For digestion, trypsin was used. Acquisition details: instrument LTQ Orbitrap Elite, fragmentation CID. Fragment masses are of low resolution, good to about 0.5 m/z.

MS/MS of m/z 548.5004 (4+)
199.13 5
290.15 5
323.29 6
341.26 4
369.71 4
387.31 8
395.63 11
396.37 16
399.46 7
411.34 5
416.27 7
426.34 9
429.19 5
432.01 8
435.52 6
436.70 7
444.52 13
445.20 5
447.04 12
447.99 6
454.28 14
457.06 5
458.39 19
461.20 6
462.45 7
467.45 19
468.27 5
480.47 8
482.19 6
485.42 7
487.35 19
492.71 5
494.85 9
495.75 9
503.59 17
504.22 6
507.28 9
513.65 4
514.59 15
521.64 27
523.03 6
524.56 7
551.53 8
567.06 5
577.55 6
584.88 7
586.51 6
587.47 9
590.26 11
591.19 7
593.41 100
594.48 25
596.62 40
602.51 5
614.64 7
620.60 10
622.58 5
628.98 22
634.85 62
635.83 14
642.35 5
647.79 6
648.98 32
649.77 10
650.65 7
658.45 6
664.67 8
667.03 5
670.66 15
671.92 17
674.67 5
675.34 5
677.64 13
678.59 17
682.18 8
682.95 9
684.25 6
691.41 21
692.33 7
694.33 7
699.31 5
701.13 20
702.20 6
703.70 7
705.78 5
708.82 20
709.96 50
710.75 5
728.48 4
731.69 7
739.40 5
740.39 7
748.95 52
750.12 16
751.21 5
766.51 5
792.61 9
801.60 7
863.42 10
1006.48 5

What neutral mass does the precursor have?
Evaluating 4 × (m/z − 1.00728) gives 2189.972 Da.

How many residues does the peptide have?
The peptide has 18 residues.

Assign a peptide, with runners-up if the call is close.
C(cam)EDGKWTEPPKC(cam)IEGQEK
Reliability: near certain

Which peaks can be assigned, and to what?
y10++ = 593.41, y16+++ = 634.85, y15+++ or b15+++ = 596.62, y11-H2O++ = 648.98, y12++ = 708.82, y5 or b5 = 590.26, y7 = 863.42, b13-H2O++ or y13-H2O++ = 792.61, b11++ = 664.67, y4 = 461.20, b2 = 290.15, b8 = 1006.48